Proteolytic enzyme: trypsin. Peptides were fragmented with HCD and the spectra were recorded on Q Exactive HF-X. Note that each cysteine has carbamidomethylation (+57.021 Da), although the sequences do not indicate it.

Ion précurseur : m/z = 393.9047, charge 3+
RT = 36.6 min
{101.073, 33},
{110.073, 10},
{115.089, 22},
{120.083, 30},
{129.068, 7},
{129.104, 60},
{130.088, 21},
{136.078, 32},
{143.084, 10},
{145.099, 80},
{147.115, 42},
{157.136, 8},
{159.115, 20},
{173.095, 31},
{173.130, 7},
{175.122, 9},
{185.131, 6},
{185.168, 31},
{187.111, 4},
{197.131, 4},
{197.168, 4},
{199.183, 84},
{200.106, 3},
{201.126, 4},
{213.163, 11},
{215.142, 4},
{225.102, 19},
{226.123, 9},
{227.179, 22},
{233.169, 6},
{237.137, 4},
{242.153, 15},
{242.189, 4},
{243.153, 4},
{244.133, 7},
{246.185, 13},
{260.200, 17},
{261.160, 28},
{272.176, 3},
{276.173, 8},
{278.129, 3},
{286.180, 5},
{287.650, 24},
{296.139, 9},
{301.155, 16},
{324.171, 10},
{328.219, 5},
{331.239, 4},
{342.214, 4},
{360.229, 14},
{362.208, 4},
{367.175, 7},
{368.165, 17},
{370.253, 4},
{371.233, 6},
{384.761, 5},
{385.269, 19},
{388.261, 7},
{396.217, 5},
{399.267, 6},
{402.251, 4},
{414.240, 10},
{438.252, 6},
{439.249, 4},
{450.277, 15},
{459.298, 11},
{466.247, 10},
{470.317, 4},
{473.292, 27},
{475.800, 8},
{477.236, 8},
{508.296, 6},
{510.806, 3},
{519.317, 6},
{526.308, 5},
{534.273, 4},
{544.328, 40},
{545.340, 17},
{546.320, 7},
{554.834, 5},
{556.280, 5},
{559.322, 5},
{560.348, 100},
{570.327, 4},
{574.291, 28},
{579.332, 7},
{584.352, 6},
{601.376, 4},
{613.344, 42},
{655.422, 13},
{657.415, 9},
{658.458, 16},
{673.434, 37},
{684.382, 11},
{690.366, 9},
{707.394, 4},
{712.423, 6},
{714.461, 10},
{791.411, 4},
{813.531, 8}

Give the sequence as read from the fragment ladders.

A precursor at m/z 393.9047 with charge 3+ means a neutral mass of 1178.692 Da.

y ladder from the C-terminus, baseline water + proton = 19.018:
y1 147.115: +128.097 = K
y2 261.160: +114.045 = N
y3 360.229: +99.069 = V
y5 601.376: +241.147 = a gap, perhaps L/I + Q
y6 714.461: +113.085 = L/I
y7 813.531: +99.070 = V
End of the y ladder to MH+: 366.17 = a gap (residues unknown)

b series, reading in from the N-terminus, initial value a proton (1.007):
b2 143.084: +142.077 = maybe A + A
b4 367.175: +224.091 = a gap, perhaps H + S
b5 466.247: +99.072 = V
b6 579.332: +113.085 = L/I
b7 707.394: +128.062 = Q

Joining the ladders at b 707.394 and y 360.229: 113.08 = L/I

Sequence with mass gaps: [142.077 Da][224.091 Da]VLQLVNK. L stands for leucine or isoleucine, which have the same mass.

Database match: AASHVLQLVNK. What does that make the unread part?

AA accounts for the 142.077 gap (calc. 142.074).
SH accounts for the 224.091 gap (calc. 224.091).
Whole peptide: calculated 1178.677 Da, measured 1178.692.

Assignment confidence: very strong
Assignments:
147.12: y1
261.16: y2
360.23: y3
601.38: y5
714.46: y6
813.53: y7
475.80: y8²⁺
519.32: y9²⁺
554.83: y10²⁺
143.08: b2
367.18: b4
466.25: b5
579.33: b6
707.39: b7
129.10: y1-H2O
130.09: y1-NH3
244.13: y2-NH3
584.35: y5-NH3
510.81: y9-NH3²⁺
546.32: y10-NH3²⁺
690.37: b7-NH3
508.30: b10-H2O²⁺
115.09: a2
438.25: a5
101.07: imm Q
110.07: imm H